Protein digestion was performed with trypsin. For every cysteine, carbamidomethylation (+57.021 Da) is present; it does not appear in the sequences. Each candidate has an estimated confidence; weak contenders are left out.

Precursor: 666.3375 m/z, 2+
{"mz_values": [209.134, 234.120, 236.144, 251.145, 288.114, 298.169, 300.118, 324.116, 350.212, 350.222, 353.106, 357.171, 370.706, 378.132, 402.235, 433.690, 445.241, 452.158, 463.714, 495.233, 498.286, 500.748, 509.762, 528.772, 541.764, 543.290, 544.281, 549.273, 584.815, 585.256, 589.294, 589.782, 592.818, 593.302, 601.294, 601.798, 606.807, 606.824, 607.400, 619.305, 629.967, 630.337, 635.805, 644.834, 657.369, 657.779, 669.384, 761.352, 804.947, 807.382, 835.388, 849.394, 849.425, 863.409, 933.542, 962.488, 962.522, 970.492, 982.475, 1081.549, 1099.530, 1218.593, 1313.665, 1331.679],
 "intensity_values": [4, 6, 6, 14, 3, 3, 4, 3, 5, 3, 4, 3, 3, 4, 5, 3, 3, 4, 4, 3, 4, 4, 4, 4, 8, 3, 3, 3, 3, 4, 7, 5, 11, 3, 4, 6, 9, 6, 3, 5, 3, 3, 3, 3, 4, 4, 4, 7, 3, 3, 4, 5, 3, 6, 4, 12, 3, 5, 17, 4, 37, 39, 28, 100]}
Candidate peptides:
  IHVFDKETELT: confident
Modifications: none | Chemical formula: C60H94N14O20 | Theoretical neutral mass: 1330.6769 Da | Precursor error: -12.3 ppm | Backbone bonds with an ion: 8 of 10 | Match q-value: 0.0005 | Neutral mass: 1330.660 Da | Peptide ends: one end was not made by the enzyme | Order not shown by the fragments: D5-K6, E7-T8
Peak identities: 251.15 b2, 350.22 b3, 370.71 b6^2, 541.76 b9-NH3^2, 601.29 y10-NH3^2, 606.82 b10^2, 835.39 y7, 970.49 b8, 982.48 y8, 1081.55 y9, 1099.53 b9, 1218.59 y10, 1331.68 p